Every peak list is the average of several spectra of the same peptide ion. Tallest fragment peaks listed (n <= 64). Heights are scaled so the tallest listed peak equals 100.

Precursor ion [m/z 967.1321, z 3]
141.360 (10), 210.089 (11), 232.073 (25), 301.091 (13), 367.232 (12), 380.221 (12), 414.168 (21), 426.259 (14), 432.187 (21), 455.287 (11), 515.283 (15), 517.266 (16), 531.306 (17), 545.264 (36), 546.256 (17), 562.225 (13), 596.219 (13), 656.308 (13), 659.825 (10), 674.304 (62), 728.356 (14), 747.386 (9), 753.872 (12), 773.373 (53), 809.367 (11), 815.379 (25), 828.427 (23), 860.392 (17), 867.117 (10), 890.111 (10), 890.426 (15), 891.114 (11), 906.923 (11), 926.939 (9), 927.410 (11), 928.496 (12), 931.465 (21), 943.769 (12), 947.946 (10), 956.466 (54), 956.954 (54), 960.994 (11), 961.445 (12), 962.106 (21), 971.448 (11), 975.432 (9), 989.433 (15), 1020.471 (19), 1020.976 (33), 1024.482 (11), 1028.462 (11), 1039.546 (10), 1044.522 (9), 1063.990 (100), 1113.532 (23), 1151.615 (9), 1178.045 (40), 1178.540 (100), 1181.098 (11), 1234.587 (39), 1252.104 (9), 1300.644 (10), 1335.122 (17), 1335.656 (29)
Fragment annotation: 232.073: b2 | 301.091: b3-H2O | 414.168: b4-H2O | 432.187: b4 | 517.266: a5 | 545.264: b5 | 656.308: b6-H2O | 674.304: b6 | 753.872: b14^2+ | 773.373: b7 | 815.379: y13^2+ | 860.392: b8 | 961.445: precursor-NH3^3+ | 971.448: b9-H2O | 989.433: b9 | 1020.471: y17^2+ | 1020.976: y17^2+ isotope | 1063.990: y18^2+ | 1113.532: y19^2+ | 1178.045: y20^2+ | 1178.540: y20^2+ isotope | 1234.587: y21^2+
Candidate sequences:
* AC(+57.02)SLLEVSEPAIVHFENDSYQSYLK (confidence 90%)
Calculated monoisotopic mass: 2898.3746 Da
Explained intensity: 53%

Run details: Sampled organism(s): Zea mays. For these spectra the fragmentation method was CID.